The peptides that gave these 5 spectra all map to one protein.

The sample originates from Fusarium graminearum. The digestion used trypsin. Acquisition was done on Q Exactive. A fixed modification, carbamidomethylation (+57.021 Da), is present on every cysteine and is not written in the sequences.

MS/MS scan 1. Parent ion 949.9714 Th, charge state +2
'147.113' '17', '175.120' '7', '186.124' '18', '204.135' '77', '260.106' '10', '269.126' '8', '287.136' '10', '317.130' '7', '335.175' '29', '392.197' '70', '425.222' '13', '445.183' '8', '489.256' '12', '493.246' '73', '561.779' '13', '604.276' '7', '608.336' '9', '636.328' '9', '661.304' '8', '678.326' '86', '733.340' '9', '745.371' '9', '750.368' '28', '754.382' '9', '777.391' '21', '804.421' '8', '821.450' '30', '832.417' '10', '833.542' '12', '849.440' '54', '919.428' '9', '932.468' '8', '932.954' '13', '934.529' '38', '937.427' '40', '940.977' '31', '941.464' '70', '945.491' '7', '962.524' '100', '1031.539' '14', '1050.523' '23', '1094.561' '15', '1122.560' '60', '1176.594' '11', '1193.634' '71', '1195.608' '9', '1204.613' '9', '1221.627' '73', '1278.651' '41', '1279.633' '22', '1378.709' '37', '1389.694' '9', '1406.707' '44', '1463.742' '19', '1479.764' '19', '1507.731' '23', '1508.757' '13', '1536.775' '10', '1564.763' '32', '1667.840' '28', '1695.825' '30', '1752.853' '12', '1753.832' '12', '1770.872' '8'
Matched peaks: 147.113 -> y1 +K | 204.135 -> y2 +G | 335.175 -> y3 +M | 392.197 -> y4 +G | 493.246 -> y5 +T | 678.326 -> y7 +GQ | 777.391 -> y8 +V | 937.427 -> y9 +C | 1050.523 -> y10 +I | 489.256 -> b4 | 636.328 -> b5 +F | 750.368 -> b6 +N | 849.440 -> b7 +V | 962.524 -> b8 +I | 1122.560 -> b9 +C | 561.779 -> b9²⁺ | 1221.627 -> b10 +V | 1278.651 -> b11 +G | 1406.707 -> b12 +Q | 1507.731 -> b13 +T | 754.382 -> b13²⁺ | 1564.763 -> b14 +G | 1695.825 -> b15 +M | 1752.853 -> b16 +G | 186.124 -> y2-H2O | 604.276 -> y6-NH3 | 661.304 -> y7-NH3 | 919.428 -> y9-H2O | 733.340 -> b6-NH3 | 832.417 -> b7-NH3 | 945.491 -> b8-NH3 | 1204.613 -> b10-NH3 | 1389.694 -> b12-NH3 | 745.371 -> b13-H2O²⁺ | 608.336 -> a5 | 821.450 -> a7 | 934.529 -> a8 | 1094.561 -> a9 | 1193.634 -> a10 | 1378.709 -> a12 | 1479.764 -> a13 | 1536.775 -> a14 | 940.977 -> precursor-H2O²⁺ | 941.464 -> precursor-NH3²⁺ | 260.106 -> internal-CV | 269.126 -> internal-GQT-H2O | 287.136 -> internal-GQT | 317.130 -> internal-CVG
Best hit: RGFQFNVICVGQTGMGK [99%]

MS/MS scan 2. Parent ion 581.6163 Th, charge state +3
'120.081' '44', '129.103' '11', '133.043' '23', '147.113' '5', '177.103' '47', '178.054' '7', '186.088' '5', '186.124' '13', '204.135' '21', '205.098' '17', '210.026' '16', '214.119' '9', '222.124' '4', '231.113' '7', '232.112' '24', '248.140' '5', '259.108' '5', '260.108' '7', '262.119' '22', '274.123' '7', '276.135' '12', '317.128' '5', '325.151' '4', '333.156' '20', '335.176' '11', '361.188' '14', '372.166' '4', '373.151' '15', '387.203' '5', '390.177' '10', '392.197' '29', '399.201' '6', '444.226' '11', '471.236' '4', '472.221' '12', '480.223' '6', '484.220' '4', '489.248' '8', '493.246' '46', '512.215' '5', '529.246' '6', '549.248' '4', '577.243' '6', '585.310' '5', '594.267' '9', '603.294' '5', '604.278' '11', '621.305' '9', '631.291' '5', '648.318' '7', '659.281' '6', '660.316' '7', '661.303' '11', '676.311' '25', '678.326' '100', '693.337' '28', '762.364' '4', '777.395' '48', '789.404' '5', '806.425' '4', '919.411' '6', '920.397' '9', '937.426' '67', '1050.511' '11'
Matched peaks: 147.113 -> y1 +K | 204.135 -> y2 +G | 335.176 -> y3 +M | 392.197 -> y4 +G | 493.246 -> y5 +T | 621.305 -> y6 +Q | 678.326 -> y7 +G | 777.395 -> y8 +V | 937.426 -> y9 +C | 1050.511 -> y10 +I | 205.098 -> b2 +GF | 333.156 -> b3 +Q | 480.223 -> b4 +F | 594.267 -> b5 +N | 693.337 -> b6 +V | 806.425 -> b7 +I | 129.103 -> y1-H2O | 186.124 -> y2-H2O | 603.294 -> y6-H2O | 604.278 -> y6-NH3 | 660.316 -> y7-H2O | 661.303 -> y7-NH3 | 919.411 -> y9-H2O | 920.397 -> y9-NH3 | 577.243 -> b5-NH3 | 676.311 -> b6-NH3 | 177.103 -> a2 | 186.088 -> internal-GQ | 214.119 -> internal-NV | 232.112 -> internal-CV-CO | 248.140 -> internal-FQ-CO | 260.108 -> internal-CV | 262.119 -> internal-FN | 274.123 -> internal-IC | 276.135 -> internal-FQ | 317.128 -> internal-CVG | 361.188 -> internal-FNV | 390.177 -> internal-QFN | 489.248 -> internal-QFNV | 120.081 -> Imm-F | 133.043 -> Imm-C(cam)
Best hit: GFQFNVICVGQTGMGK [99%]

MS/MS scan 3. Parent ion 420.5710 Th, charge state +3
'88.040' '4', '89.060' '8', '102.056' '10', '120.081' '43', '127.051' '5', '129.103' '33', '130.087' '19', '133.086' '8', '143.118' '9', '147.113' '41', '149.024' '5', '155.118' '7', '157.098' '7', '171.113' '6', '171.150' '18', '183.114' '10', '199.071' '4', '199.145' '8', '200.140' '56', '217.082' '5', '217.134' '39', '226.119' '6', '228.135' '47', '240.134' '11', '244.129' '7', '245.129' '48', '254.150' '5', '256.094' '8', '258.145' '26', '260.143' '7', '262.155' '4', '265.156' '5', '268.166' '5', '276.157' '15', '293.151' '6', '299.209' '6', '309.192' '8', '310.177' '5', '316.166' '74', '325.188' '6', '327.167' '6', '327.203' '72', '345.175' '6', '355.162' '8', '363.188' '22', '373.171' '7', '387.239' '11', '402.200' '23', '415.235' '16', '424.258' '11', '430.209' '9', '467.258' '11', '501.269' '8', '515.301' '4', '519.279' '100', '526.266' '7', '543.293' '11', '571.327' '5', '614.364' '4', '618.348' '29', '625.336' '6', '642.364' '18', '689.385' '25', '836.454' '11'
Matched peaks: 147.113 -> y1 +K | 276.157 -> y2 +E | 363.188 -> y3 +S | 519.279 -> y5 +VG | 260.143 -> y5²⁺ | 618.348 -> y6 +V | 689.385 -> y7 +A | 836.454 -> y8 +F | 467.258 -> y9²⁺ +P | 228.135 -> b2 +NL | 327.203 -> b3 +V | 424.258 -> b4 +P | 571.327 -> b5 +F | 642.364 -> b6 +A | 129.103 -> y1-H2O | 130.087 -> y1-NH3 | 258.145 -> y2-H2O | 345.175 -> y3-H2O | 402.200 -> y4-H2O | 501.269 -> y5-H2O | 309.192 -> b3-H2O | 310.177 -> b3-NH3 | 625.336 -> b6-NH3 | 200.140 -> a2 | 299.209 -> a3 | 614.364 -> a6 | 143.118 -> internal-AV-CO | 157.098 -> internal-VG | 171.113 -> internal-AV | 171.150 -> internal-VV-CO | 199.071 -> internal-SE-H2O | 199.145 -> internal-VV | 217.082 -> internal-SE | 217.134 -> internal-PF-CO | 226.119 -> internal-VGS-H2O | 244.129 -> internal-VGS | 245.129 -> internal-PF | 316.166 -> internal-PFA | 373.171 -> internal-VGSE | 415.235 -> internal-VPFA | 102.056 -> Imm-E | 120.081 -> Imm-F
Best hit: NLVPFAVVGSEK [99%]

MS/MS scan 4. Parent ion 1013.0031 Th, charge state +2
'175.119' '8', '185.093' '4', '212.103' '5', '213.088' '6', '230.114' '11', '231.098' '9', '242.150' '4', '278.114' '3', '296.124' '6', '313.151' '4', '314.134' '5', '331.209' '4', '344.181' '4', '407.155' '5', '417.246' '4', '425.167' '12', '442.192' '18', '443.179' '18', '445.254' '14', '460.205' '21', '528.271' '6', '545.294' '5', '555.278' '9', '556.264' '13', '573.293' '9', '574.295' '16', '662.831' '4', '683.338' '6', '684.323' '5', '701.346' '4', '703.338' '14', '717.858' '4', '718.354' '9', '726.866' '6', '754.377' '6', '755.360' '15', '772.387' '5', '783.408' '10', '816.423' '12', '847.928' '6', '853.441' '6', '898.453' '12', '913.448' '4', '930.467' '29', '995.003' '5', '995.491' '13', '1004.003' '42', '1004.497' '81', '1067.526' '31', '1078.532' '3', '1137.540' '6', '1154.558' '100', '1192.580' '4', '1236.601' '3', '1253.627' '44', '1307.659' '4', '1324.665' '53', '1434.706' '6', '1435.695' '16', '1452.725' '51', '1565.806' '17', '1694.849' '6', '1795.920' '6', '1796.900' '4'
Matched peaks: 175.119 -> y1 +R | 331.209 -> y3 +GV | 445.254 -> y4 +N | 574.295 -> y5 +E | 703.338 -> y6 +E | 816.423 -> y7 +I | 930.467 -> y8 +N | 1067.526 -> y9 +H | 1154.558 -> y10 +S | 1253.627 -> y11 +V | 1324.665 -> y12 +A | 662.831 -> y12²⁺ | 1452.725 -> y13 +Q | 726.866 -> y13²⁺ | 1565.806 -> y14 +I | 783.408 -> y14²⁺ | 1694.849 -> y15 +E | 847.928 -> y15²⁺ | 898.453 -> y16²⁺ +T | 230.114 -> b2 +QT | 460.205 -> b4 +TE | 573.293 -> b5 +I | 701.346 -> b6 +Q | 772.387 -> b7 +A | 913.448 -> y8-NH3 | 1137.540 -> y10-NH3 | 1236.601 -> y11-NH3 | 1435.695 -> y13-NH3 | 718.354 -> y13-NH3²⁺ | 212.103 -> b2-H2O | 213.088 -> b2-NH3 | 313.151 -> b3-H2O | 314.134 -> b3-NH3 | 442.192 -> b4-H2O | 443.179 -> b4-NH3 | 555.278 -> b5-H2O | 556.264 -> b5-NH3 | 683.338 -> b6-H2O | 684.323 -> b6-NH3 | 754.377 -> b7-H2O | 755.360 -> b7-NH3 | 853.441 -> b8-H2O | 545.294 -> a5 | 1004.003 -> precursor-H2O²⁺ | 1004.497 -> precursor-NH3²⁺ | 231.098 -> internal-TE | 242.150 -> internal-IQ | 344.181 -> internal-TEI
Best hit: QTTEIQAVSHNIEENGVR [99%]

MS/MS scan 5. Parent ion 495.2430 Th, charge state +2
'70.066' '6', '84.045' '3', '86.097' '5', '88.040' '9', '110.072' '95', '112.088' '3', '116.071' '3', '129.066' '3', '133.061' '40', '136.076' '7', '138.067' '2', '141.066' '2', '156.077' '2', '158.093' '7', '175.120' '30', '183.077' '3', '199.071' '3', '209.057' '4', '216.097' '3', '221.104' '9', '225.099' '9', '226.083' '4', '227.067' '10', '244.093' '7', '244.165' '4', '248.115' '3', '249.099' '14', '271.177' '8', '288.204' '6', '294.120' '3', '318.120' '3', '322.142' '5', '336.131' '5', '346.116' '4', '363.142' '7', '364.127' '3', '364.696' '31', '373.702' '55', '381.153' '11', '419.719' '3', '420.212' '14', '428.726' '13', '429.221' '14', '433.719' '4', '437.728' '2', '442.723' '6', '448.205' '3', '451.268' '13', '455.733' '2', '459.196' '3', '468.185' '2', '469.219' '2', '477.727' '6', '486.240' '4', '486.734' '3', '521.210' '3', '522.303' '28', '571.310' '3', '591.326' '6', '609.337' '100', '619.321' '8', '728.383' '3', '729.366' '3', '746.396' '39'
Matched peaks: 175.120 -> y1 +R | 288.204 -> y2 +L | 451.268 -> y3 +Y | 522.303 -> y4 +A | 609.337 -> y5 +S | 746.396 -> y6 +H | 373.702 -> y6²⁺ | 437.728 -> y7²⁺ +Q | 244.093 -> b2 +DQ | 381.153 -> b3 +H | 468.185 -> b4 +S | 158.093 -> y1-NH3 | 271.177 -> y2-NH3 | 591.326 -> y5-H2O | 728.383 -> y6-H2O | 729.366 -> y6-NH3 | 364.696 -> y6-H2O²⁺ | 428.726 -> y7-H2O²⁺ | 429.221 -> y7-NH3²⁺ | 226.083 -> b2-H2O | 227.067 -> b2-NH3 | 363.142 -> b3-H2O | 364.127 -> b3-NH3 | 521.210 -> b5-H2O | 88.040 -> a1 | 216.097 -> a2 | 486.240 -> precursor-H2O²⁺ | 486.734 -> precursor-NH3²⁺ | 225.099 -> internal-HS | 322.142 -> internal-SAY | 84.045 -> Imm-Q-NH3 | 86.097 -> Imm-L/I | 110.072 -> Imm-H | 112.088 -> Imm-R-NH3 | 136.076 -> Imm-Y
Best hit: DQHSAYLR [99%]

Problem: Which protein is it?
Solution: Septin-type G domain-containing protein (FUG_LOCUS355997, A0A2H3FXA9, Gibberella zeae).

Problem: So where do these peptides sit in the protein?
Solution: RGFQFNVICVGQTGMGK (31-47), GFQFNVICVGQTGMGK (32-47), QTTEIQAVSHNIEENGVR (74-91), DQHSAYLR (121-128), NLVPFAVVGSEK (229-240).

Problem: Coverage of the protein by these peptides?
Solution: They cover 16% of the protein, 55 of its 338 residues.